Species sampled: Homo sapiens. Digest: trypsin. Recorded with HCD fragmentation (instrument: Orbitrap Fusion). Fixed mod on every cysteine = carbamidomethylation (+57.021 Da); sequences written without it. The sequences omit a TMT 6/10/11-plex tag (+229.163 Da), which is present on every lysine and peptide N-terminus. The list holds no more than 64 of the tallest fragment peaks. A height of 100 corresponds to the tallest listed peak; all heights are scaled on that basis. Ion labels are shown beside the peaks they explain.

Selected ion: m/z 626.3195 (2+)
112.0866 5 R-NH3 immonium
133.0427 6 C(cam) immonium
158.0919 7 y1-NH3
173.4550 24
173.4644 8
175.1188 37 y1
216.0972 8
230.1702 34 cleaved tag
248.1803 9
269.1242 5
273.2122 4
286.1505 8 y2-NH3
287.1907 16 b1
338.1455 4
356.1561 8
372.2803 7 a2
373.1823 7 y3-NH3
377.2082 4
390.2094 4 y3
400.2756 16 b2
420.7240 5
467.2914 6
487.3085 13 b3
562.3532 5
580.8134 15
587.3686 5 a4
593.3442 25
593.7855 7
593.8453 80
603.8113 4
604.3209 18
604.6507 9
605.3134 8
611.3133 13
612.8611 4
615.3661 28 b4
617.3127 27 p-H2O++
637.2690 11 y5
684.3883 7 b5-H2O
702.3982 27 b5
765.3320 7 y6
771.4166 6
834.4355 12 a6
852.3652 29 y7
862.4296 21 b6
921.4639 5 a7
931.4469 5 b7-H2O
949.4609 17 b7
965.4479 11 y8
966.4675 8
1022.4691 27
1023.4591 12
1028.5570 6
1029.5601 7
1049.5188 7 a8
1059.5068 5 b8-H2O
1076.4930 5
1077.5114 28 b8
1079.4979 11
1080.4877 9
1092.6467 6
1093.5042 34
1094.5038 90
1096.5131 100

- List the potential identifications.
  * GLSQSCSQR - almost certain, 99%

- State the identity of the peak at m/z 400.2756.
  The identity of the m/z 400.2756 peak is b2: the first 2 residues (GL), charge 1+.

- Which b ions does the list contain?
  b1, b2, b3, b4, b5, b6, b7 and b8.